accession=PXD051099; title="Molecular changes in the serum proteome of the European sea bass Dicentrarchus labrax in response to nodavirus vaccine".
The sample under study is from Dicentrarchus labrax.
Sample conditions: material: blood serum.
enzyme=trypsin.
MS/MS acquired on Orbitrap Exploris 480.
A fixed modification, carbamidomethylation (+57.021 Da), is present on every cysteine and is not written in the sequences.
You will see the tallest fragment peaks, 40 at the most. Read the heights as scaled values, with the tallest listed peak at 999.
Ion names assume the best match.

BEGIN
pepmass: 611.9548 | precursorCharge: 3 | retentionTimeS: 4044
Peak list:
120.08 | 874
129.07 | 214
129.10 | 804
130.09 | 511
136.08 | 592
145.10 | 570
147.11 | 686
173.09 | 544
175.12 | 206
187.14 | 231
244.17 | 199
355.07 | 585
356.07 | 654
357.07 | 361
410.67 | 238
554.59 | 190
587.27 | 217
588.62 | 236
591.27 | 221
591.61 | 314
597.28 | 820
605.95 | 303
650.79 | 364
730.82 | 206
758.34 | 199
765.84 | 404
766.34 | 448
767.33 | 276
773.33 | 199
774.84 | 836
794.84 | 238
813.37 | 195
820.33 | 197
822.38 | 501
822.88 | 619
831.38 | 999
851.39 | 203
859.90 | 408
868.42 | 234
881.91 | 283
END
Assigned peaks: no ion series assigned
Proposed sequence: unassigned